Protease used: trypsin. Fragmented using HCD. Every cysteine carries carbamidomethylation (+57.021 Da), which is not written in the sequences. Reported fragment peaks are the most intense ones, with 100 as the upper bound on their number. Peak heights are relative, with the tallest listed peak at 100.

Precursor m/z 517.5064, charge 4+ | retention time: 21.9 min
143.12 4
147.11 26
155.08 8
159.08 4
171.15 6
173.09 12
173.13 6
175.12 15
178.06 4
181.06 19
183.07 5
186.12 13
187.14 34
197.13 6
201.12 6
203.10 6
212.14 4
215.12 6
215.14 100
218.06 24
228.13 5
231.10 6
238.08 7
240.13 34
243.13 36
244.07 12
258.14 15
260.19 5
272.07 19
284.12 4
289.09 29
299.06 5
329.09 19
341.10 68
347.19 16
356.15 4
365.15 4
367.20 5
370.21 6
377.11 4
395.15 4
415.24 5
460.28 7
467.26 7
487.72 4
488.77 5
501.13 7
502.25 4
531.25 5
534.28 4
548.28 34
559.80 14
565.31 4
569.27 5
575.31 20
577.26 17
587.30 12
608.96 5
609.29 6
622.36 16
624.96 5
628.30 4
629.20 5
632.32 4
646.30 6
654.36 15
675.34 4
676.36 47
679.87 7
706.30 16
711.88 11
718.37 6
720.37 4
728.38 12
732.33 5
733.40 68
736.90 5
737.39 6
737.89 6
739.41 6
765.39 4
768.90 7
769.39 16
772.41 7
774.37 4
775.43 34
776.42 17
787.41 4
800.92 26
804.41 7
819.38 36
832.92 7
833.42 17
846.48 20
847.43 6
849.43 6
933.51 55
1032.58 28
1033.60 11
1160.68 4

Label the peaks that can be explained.
* 147.11 = y1 +K
* 260.19 = y2 +L
* 548.28 = y4 +CQ
* 733.40 = y6 +GK
* 367.20 = y6^2
* 846.48 = y7 +L
* 933.51 = y8 +S
* 467.26 = y8^2
* 1032.58 = y9 +V
* 1160.68 = y10 +K
* 654.36 = y11^2 +M[Oxidation]
* 711.88 = y12^2 +D
* 768.90 = y13^2 +N
* 804.41 = y14^2 +A
* 832.92 = y15^2 +G
* 608.96 = y16^3 +C
* 243.13 = b2 +LE
* 531.25 = y4-NH3
* 622.36 = y11-CH4SO^2
* 679.87 = y12-CH4SO^2
* 736.90 = y13-CH4SO^2
* 800.92 = y15-CH4SO^2
* 215.14 = a2
* 240.13 = int SLG-H2O
* 258.14 = int SLG
* 289.09 = int CGA
* 377.11 = int NDM[Oxidation]

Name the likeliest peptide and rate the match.
  LECGANDM[Oxidation]KVSLGKCQLK | 99%

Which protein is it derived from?
Uromodulin (UMOD, P07911), residues 333 to 350.